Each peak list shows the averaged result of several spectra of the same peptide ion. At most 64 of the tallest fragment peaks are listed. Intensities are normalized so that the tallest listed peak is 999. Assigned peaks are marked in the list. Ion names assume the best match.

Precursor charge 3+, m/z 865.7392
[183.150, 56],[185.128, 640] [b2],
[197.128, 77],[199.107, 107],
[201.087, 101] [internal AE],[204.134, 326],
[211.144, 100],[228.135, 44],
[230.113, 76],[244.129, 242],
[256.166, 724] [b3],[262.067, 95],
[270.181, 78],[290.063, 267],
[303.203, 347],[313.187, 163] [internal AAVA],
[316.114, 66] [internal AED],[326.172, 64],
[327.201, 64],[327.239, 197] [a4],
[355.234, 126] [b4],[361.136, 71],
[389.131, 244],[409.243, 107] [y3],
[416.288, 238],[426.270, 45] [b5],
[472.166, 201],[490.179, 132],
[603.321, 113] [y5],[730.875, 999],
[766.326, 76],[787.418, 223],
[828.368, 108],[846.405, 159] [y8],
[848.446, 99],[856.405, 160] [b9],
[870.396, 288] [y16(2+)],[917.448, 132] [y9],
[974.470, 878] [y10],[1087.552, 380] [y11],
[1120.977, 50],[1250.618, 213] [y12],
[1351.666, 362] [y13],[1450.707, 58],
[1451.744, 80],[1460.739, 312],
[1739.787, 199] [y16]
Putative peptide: IAAVAEDGEPC(+57.02)V(+31.99)TYIGADGAGHYVK [99%]
Mods: carbamidomethylation on C11 and dioxidation on V12; Elemental formula: C112H171N29O40S; Calculated monoisotopic mass: 2594.1959 Da; Intensity explained: 51%; Bond coverage: 13 of 24; From protein: 6-phosphogluconate dehydrogenase, decarboxylating (gnd, P00350); Organism: Escherichia coli

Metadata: Species sampled: Escherichia coli. Note that fragmentation was by HCD.